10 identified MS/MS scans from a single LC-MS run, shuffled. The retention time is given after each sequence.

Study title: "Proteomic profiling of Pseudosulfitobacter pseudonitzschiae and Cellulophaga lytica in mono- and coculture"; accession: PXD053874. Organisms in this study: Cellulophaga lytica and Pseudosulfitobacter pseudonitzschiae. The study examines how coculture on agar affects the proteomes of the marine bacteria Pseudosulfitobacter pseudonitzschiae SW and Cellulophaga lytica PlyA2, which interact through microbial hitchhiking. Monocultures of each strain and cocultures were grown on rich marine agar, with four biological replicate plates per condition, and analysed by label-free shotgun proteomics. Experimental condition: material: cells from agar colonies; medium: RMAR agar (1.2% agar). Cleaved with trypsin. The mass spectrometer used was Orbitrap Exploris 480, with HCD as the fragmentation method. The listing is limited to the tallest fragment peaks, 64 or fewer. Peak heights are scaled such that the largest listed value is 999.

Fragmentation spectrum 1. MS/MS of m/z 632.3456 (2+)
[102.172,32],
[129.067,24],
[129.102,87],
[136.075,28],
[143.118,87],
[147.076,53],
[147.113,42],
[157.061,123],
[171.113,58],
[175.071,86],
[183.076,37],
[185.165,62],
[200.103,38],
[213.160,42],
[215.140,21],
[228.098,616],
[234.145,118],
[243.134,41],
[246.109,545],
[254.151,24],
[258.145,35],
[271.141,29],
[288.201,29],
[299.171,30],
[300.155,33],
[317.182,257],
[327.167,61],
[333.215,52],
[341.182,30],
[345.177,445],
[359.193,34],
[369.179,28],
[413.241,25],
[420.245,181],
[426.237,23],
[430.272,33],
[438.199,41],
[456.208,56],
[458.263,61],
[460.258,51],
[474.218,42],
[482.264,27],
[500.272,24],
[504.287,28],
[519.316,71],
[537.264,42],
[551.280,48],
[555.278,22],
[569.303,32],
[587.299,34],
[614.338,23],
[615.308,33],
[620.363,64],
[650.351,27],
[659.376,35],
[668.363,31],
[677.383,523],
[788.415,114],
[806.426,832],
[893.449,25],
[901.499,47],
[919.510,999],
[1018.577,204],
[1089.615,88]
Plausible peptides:
* SSAVIEGTVSVSK [0.99]
Explained peaks: {"147.113": "y1", "234.145": "y2", "333.215": "y3", "420.245": "y4", "519.316": "y5", "620.363": "y6", "677.383": "y7", "806.426": "y8", "919.510": "y9", "460.258": "y9 2+", "1018.577": "y10", "1089.615": "y11", "175.071": "b2", "246.109": "b3", "345.177": "b4", "458.263": "b5", "587.299": "b6", "129.102": "y1-H2O", "659.376": "y7-H2O", "788.415": "y8-H2O", "901.499": "y9-H2O", "157.061": "b2-H2O", "228.098": "b3-H2O", "327.167": "b4-H2O", "147.076": "a2", "317.182": "a4", "143.118": "int(AV-CO)", "171.113": "int(AV)", "185.165": "int(VI-CO)", "213.160": "int(VI)", "215.140": "int(IE-CO)", "243.134": "int(IE)", "258.145": "int(SAV)", "300.155": "int(IEG)", "413.241": "int(AVIE)"}
Elution time: 18.6 minutes

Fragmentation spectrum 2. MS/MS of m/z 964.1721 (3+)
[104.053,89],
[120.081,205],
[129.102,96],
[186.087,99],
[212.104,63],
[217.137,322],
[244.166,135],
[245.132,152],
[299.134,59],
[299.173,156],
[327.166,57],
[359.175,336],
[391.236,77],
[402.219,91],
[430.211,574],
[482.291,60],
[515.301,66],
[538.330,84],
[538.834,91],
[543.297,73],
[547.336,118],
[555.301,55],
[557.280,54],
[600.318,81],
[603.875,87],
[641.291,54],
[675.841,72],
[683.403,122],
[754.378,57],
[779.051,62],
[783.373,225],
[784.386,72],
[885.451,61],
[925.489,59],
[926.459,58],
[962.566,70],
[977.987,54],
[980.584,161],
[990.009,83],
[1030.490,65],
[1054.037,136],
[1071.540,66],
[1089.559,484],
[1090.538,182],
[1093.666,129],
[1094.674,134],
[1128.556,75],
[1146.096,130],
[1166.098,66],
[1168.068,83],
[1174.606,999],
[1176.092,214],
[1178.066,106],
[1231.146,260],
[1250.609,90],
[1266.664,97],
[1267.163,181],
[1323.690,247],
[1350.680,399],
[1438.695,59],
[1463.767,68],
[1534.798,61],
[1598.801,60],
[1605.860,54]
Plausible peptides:
* MINAIGIAQEIMAALPNKEVPEHTSGR [0.99]
Explained peaks: {"557.280": "y5", "783.373": "y7", "1350.680": "y12", "675.841": "y12 2+", "1463.767": "y13", "1534.798": "y14", "925.489": "y17 2+", "990.009": "y18 2+", "1054.037": "y19 2+", "1089.559": "y20 2+", "1146.096": "y21 2+", "1174.606": "y22 2+", "1231.146": "y23 2+", "1266.664": "y24 2+", "1323.690": "y25 2+", "245.132": "b2", "359.175": "b3", "430.211": "b4", "543.297": "b5", "600.318": "b6", "1166.098": "y22-NH3 2+", "217.137": "a2", "402.219": "a4", "515.301": "a5", "186.087": "int(NA)", "212.104": "int(PN)", "299.173": "int(INA)", "104.053": "M immonium", "1267.163": "y24 2+ 13C"}
Elution time: 52.8 minutes

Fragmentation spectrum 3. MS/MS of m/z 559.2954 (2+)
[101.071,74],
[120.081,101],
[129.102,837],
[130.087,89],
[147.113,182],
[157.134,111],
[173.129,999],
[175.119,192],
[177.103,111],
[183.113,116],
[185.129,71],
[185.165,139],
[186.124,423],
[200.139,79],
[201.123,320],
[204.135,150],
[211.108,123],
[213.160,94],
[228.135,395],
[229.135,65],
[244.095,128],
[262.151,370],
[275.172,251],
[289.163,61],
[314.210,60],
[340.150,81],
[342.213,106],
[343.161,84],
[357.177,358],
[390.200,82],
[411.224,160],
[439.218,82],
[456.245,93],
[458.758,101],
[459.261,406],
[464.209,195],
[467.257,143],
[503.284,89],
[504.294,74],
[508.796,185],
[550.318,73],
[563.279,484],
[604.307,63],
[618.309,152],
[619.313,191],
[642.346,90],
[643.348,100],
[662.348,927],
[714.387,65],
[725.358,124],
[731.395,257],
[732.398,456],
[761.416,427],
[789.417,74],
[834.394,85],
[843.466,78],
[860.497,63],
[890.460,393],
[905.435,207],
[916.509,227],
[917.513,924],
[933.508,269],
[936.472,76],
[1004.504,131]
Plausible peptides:
* LNEVVVSDSR [0.99]
Explained peaks: {"175.119": "y1", "262.151": "y2", "464.209": "y4", "563.279": "y5", "662.348": "y6", "761.416": "y7", "890.460": "y8", "1004.504": "y9", "228.135": "b2", "357.177": "b3", "456.245": "b4", "211.108": "b2-NH3", "340.150": "b3-NH3", "439.218": "b4-NH3", "200.139": "a2", "343.161": "int(NEV)"}
Elution time: 16.4 minutes

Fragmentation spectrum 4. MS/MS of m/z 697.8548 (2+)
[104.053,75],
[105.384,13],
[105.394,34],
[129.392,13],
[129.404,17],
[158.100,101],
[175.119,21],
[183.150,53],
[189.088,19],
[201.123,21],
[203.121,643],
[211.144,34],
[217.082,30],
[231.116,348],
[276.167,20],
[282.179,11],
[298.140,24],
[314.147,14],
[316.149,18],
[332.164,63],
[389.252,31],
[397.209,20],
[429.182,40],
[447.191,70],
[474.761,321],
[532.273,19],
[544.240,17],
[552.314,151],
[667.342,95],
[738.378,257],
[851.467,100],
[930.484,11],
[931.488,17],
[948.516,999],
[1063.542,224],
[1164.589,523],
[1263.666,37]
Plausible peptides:
* MVTDPIADYLTR [0.99]
Explained peaks: {"175.119": "y1", "276.167": "y2", "389.252": "y3", "552.314": "y4", "667.342": "y5", "738.378": "y6", "851.467": "y7", "948.516": "y8", "474.761": "y8 2+", "1063.542": "y9", "532.273": "y9 2+", "1164.589": "y10", "1263.666": "y11", "231.116": "b2", "332.164": "b3", "447.191": "b4", "544.240": "b5", "931.488": "y8-NH3", "429.182": "b4-H2O", "203.121": "a2", "183.150": "int(PI-CO)", "189.088": "int(TD-CO)", "201.123": "int(VT)", "211.144": "int(PI)", "217.082": "int(TD)", "282.179": "int(PIA)", "298.140": "int(VTD-H2O)", "316.149": "int(VTD)", "397.209": "int(DPIA)", "104.053": "M immonium"}
Elution time: 37.3 minutes

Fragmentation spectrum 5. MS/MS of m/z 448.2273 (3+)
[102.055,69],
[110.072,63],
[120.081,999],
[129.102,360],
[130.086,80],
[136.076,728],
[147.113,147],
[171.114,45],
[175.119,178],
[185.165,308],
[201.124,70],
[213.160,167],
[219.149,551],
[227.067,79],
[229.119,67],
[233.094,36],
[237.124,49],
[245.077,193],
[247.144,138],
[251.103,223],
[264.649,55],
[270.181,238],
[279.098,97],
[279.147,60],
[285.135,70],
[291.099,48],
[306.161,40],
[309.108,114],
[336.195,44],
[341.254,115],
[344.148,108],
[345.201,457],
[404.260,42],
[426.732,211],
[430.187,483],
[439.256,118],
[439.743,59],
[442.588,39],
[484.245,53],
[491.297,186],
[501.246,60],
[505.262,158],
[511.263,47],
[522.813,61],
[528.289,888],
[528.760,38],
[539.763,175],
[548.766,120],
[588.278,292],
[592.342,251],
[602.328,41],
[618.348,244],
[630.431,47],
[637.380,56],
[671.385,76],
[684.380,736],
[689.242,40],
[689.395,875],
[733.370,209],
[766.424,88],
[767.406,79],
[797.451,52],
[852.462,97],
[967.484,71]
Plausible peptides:
* FVEDYPTSTKR [0.99]
Explained peaks: {"175.119": "y1", "404.260": "y3", "491.297": "y4", "592.342": "y5", "689.395": "y6", "345.201": "y6 2+", "852.462": "y7", "426.732": "y7 2+", "967.484": "y8", "484.245": "y8 2+", "548.766": "y9 2+", "247.144": "b2", "671.385": "y6-H2O", "336.195": "y6-H2O 2+", "539.763": "y9-H2O 2+", "219.149": "a2", "201.124": "int(VE-CO)", "227.067": "int(ED-H2O)", "229.119": "int(VE)", "245.077": "int(ED)", "251.103": "int(DY-CO)", "279.098": "int(DY)", "344.148": "int(VED)", "102.055": "E immonium", "120.081": "F immonium", "136.076": "Y immonium"}
Elution time: 14.7 minutes

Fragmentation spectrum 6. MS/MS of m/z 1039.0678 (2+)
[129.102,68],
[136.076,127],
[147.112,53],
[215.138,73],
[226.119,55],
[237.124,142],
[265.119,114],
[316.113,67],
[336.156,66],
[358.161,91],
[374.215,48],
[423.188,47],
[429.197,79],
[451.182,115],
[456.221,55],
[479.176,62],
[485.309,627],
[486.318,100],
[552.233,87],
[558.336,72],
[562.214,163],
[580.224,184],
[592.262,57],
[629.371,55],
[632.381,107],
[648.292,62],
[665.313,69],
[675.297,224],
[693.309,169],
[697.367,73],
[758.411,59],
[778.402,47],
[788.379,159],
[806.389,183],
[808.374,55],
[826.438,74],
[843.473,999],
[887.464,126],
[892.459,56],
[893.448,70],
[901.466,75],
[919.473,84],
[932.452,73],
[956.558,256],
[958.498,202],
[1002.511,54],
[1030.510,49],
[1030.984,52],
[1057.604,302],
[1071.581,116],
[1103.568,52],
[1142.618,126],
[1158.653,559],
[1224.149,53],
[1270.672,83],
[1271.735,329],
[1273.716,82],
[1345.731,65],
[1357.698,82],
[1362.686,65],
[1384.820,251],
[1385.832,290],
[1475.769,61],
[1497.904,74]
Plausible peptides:
* TYADEILLTTLPNFPQLK [0.99]
Explained peaks: {"147.112": "y1", "485.309": "y4", "632.381": "y5", "843.473": "y7", "956.558": "y8", "1057.604": "y9", "1158.653": "y10", "1271.735": "y11", "1384.820": "y12", "1497.904": "y13", "265.119": "b2", "336.156": "b3", "451.182": "b4", "580.224": "b5", "693.309": "b6", "806.389": "b7", "919.473": "b8", "129.102": "y1-H2O", "826.438": "y7-NH3", "562.214": "b5-H2O", "675.297": "b6-H2O", "788.379": "b7-H2O", "901.466": "b8-H2O", "1002.511": "b9-H2O", "1103.568": "b10-H2O", "237.124": "a2", "423.188": "a4", "552.233": "a5", "665.313": "a6", "778.402": "a7", "215.138": "int(LT)", "226.119": "int(PQ)", "316.113": "int(ADE)", "358.161": "int(DEI)", "429.197": "int(ADEI)", "456.221": "int(PNFP)", "479.176": "int(YADE)", "697.367": "int(PNFPQL)", "136.076": "Y immonium", "1385.832": "y12 13C"}
Probable second peptide in the scan: ALLDLRLDDSSYIDGLSGAALAEEAALQAR, 3+, precursor 1039.88. Ions: y3 374.215, y5 558.336, y6 629.371, y7 758.411, y8 887.464, y9 958.498, y10 1071.581, y11 1142.618, y13 1270.672, b12 1362.686, b13 1475.769
Elution time: 49.7 minutes

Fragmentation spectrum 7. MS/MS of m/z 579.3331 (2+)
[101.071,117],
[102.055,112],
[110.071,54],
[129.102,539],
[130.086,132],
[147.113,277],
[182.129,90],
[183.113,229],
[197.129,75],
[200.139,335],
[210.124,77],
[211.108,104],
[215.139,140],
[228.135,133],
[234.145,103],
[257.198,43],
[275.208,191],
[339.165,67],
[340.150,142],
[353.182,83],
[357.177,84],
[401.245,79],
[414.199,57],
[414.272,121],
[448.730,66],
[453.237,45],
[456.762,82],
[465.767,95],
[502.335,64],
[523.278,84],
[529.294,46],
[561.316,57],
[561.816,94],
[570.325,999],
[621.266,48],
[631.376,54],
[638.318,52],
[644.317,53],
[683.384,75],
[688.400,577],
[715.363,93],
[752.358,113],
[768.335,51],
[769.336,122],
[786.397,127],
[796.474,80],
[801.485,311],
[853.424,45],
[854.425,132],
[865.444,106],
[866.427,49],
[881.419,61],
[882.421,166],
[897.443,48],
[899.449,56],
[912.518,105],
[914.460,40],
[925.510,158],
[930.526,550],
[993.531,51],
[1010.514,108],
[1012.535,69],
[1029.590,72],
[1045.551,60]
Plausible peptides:
* QVELGENIKK [0.99]
Explained peaks: {"147.113": "y1", "275.208": "y2", "502.335": "y4", "631.376": "y5", "688.400": "y6", "801.485": "y7", "401.245": "y7 2+", "930.526": "y8", "465.767": "y8 2+", "1029.590": "y9", "228.135": "b2", "357.177": "b3", "129.102": "y1-H2O", "130.086": "y1-NH3", "257.198": "y2-H2O", "912.518": "y8-H2O", "456.762": "y8-H2O 2+", "210.124": "b2-H2O", "211.108": "b2-NH3", "339.165": "b3-H2O", "340.150": "b3-NH3", "453.237": "b4-NH3", "638.318": "b6-H2O", "752.358": "b7-H2O", "865.444": "b8-H2O", "866.427": "b8-NH3", "993.531": "b9-H2O", "101.071": "a1", "200.139": "a2", "570.325": "parent-H2O 2+", "414.199": "int(LGEN)", "102.055": "E immonium"}
Elution time: 14.1 minutes

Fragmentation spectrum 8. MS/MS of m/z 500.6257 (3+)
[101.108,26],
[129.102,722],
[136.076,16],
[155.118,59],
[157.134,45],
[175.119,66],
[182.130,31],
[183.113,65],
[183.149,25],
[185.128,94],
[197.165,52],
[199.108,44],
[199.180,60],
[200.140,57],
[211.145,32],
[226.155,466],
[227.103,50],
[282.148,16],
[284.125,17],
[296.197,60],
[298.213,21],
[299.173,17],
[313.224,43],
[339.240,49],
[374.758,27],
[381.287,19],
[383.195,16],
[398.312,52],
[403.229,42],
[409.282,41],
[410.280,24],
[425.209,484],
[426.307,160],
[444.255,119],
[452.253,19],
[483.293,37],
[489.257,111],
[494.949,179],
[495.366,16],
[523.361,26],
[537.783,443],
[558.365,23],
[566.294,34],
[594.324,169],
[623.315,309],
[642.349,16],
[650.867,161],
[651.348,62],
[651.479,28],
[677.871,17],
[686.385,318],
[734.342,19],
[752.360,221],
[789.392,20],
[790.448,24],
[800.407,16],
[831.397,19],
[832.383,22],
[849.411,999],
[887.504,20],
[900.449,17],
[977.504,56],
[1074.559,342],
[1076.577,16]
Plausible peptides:
* KALLPKPEGYVER [0.99]
Explained peaks: {"175.119": "y1", "403.229": "y3", "566.294": "y4", "623.315": "y5", "752.360": "y6", "849.411": "y7", "425.209": "y7 2+", "977.504": "y8", "489.257": "y8 2+", "1074.559": "y9", "537.783": "y9 2+", "594.324": "y10 2+", "650.867": "y11 2+", "686.385": "y12 2+", "200.140": "b2", "313.224": "b3", "426.307": "b4", "523.361": "b5", "374.758": "b7 2+", "734.342": "y6-H2O", "831.397": "y7-H2O", "832.383": "y7-NH3", "642.349": "y11-NH3 2+", "677.871": "y12-NH3 2+", "182.130": "b2-H2O", "183.113": "b2-NH3", "296.197": "b3-NH3", "409.282": "b4-NH3", "101.108": "a1", "398.312": "a4", "495.366": "a5", "494.949": "parent-NH3 3+", "157.134": "int(AL-CO)", "183.149": "int(LP-CO)", "185.128": "int(AL)", "199.108": "int(PE-CO)", "211.145": "int(LP)", "226.155": "int(PK)", "227.103": "int(PE)", "284.125": "int(PEG)", "298.213": "int(ALL)", "339.240": "int(LPK)", "452.253": "int(PKPE)", "136.076": "Y immonium"}
Elution time: 18.3 minutes

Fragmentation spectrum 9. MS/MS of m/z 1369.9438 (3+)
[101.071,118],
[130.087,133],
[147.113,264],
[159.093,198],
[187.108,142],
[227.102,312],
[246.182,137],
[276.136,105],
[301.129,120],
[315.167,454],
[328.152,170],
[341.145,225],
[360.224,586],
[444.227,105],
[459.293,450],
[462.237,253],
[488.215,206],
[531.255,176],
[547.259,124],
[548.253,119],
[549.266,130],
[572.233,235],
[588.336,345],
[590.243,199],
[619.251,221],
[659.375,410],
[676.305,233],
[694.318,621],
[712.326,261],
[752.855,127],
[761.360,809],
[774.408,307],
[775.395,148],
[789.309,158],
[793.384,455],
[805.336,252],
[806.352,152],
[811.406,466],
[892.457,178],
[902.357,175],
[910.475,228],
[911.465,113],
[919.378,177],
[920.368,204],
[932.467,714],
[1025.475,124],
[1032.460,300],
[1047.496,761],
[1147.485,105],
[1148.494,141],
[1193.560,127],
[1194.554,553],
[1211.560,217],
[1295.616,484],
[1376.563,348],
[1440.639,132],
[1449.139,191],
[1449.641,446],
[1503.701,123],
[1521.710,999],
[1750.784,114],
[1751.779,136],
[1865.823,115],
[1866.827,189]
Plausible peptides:
* SVQFSYVVDGEPENFMWNIDGGDPETFDGTDAEVNVK [0.99]
Explained peaks: {"147.113": "y1", "246.182": "y2", "360.224": "y3", "459.293": "y4", "588.336": "y5", "659.375": "y6", "774.408": "y7", "932.467": "y9", "1047.496": "y10", "1194.554": "y11", "1295.616": "y12", "1521.710": "y14", "761.360": "y14 2+", "1750.784": "y17", "1865.823": "y18", "1449.139": "y26 2+", "187.108": "b2", "315.167": "b3", "462.237": "b4", "549.266": "b5", "712.326": "b6", "811.406": "b7", "910.475": "b8", "1211.560": "b11", "130.087": "y1-NH3", "1503.701": "y14-H2O", "752.855": "y14-NH3 2+", "1440.639": "y26-NH3 2+", "444.227": "b4-H2O", "531.255": "b5-H2O", "694.318": "b6-H2O", "793.384": "b7-H2O", "892.457": "b8-H2O", "1193.560": "b11-H2O", "227.102": "int(EP)", "276.136": "int(QF)", "301.129": "int(WN)", "328.152": "int(PET)", "341.145": "int(PEN)", "488.215": "int(PENF)", "590.243": "int(PETFD)", "619.251": "int(PENFM)", "805.336": "int(PENFMW)", "101.071": "Q immonium", "159.093": "W immonium", "1449.641": "y26 2+ 13C", "1751.779": "y17 13C", "1866.827": "y18 13C"}
Elution time: 47.5 minutes

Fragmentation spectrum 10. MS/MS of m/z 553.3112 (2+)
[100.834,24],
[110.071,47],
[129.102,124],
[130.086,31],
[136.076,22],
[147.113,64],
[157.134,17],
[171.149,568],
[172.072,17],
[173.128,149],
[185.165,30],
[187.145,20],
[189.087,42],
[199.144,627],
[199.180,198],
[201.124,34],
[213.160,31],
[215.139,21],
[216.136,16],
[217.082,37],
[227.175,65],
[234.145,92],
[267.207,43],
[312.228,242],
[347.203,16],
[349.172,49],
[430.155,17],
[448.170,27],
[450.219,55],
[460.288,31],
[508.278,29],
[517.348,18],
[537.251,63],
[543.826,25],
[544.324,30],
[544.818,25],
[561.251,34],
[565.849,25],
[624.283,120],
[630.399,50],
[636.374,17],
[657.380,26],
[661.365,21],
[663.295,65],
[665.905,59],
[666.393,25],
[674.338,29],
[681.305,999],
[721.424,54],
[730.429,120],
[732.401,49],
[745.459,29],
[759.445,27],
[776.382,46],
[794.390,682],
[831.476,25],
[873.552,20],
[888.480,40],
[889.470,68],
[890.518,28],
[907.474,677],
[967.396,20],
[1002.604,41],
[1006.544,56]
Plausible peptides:
* VVIIGSSTDSK [0.99]
Explained peaks: {"147.113": "y1", "234.145": "y2", "349.172": "y3", "450.219": "y4", "537.251": "y5", "624.283": "y6", "681.305": "y7", "794.390": "y8", "907.474": "y9", "1006.544": "y10", "199.144": "b2", "312.228": "b3", "129.102": "y1-H2O", "130.086": "y1-NH3", "216.136": "y2-H2O", "663.295": "y7-H2O", "776.382": "y8-H2O", "889.470": "y9-H2O", "171.149": "a2", "185.165": "int(VI-CO)", "189.087": "int(ST)", "199.180": "int(II-CO)", "213.160": "int(VI)", "217.082": "int(TD)", "227.175": "int(II)"}
Elution time: 17.4 minutes